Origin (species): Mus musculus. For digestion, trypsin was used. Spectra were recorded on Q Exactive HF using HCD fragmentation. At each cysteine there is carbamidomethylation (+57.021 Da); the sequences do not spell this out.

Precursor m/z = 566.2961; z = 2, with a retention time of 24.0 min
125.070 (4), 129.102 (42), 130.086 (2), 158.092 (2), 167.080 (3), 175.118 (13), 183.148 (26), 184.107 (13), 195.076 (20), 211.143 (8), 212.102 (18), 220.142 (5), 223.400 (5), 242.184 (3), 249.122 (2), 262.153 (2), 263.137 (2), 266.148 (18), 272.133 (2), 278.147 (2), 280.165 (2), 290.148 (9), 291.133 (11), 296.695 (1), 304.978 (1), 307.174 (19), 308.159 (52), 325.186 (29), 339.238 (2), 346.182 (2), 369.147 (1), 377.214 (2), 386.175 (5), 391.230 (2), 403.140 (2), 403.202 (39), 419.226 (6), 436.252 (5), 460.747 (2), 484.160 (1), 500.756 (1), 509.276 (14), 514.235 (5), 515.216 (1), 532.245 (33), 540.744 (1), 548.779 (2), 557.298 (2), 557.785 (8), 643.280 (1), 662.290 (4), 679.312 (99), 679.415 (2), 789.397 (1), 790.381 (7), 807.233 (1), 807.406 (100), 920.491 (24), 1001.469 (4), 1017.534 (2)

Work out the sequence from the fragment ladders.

The precursor sits at m/z 566.2961 with charge 2+, so the neutral mass is 1130.578 Da.

y-ion ladder, read starting at the C-terminus, from H2O plus a proton (19.018):
y1 175.118: +156.100 = R
y3 346.182: +171.064 = maybe G + N; order not shown
y4 403.202: +57.020 = G
y5 532.245: +129.043 = E
y6 679.312: +147.067 = F
y7 807.406: +128.094 = K
y8 920.491: +113.085 = L/I
y9 1017.534: +97.043 = P
Between the last y ion and the whole peptide (MH+): 114.05 = N

Stepping through the b ions from the N-terminus, beginning from a proton (1.007):
b2 212.102: +211.095 = maybe N + P; order not shown
b3 325.186: +113.084 = L/I

What the steps support is NPLKFEG[171.064]R; they leave the rest open. L is written for L/I.

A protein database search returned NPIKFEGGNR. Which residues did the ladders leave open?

171.064 Da is GN, whose residues add up to 171.064.
Its calculated mass is 1130.583 Da, and the precursor gives 1130.578.

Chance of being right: 99%
Peak annotations: 158.092 = y_1-NH3; 175.118 = y_1; 183.148 = int(PI-CO); 184.107 = a_2; 195.076 = b_2-NH3; 211.143 = int(PI); 212.102 = b_2; 242.184 = int(IK); 272.133 = y_2-NH3; 307.174 = b_3-H2O; 308.159 = b_3-NH3; 325.186 = b_3; 339.238 = int(PIK); 346.182 = y_3; 386.175 = y_4-NH3; 403.202 = y_4; 436.252 = b_4-NH3; 460.747 = y_8++; 509.276 = y_9++; 514.235 = y_5-H2O; 515.216 = y_5-NH3; 532.245 = y_5; 557.785 = precursor-NH3++; 662.290 = y_6-NH3; 679.312 = y_6; 789.397 = y_7-H2O; 790.381 = y_7-NH3; 807.406 = y_7; 920.491 = y_8; 1017.534 = y_9